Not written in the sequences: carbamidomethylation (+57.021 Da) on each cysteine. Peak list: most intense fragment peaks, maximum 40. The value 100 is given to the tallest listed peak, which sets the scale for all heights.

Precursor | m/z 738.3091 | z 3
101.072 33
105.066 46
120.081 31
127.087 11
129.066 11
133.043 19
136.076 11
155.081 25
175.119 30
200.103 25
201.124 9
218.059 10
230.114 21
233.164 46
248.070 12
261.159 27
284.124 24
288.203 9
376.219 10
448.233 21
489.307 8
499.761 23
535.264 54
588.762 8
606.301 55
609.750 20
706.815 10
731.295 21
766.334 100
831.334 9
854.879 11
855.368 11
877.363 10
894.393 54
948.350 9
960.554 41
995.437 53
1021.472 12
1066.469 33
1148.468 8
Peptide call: GPESCSLGCAQATQCASCLR
Reliability: 0.99
Mods: only the fixed ones
Elemental formula: C84H141N29O33S4
Mass error: -3.4 ppm
Bonds covered: 13 of 19
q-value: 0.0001
Residues whose order the peaks leave open: G1-P2, S4-L7, G8-C9, A10-Q11
Interpreted peaks: y6 (766.33), y5 (606.30), y4 (535.26), y7 (894.39), y8 (995.44), y9 (1066.47), immonium Q (101.07), y1 (175.12), int(AQ) (200.10), b2 (155.08), b3 (284.12), int(TQ) (230.11), y3 (448.23), b7 (731.30), immonium C(cam) (133.04), int(SC) (248.07), a2 (127.09), int(GC) (218.06), y7-NH3 (877.36), b9 (948.35), int(SL) (201.12), y2 (288.20), y10-H2O++ (588.76)

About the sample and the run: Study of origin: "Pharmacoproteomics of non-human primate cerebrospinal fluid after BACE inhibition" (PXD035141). Origin (species): Macaca mulatta. Sample details: material: cerebrospinal fluid. For digestion, trypsin was used. Data were collected with HCD fragmentation on Q Exactive.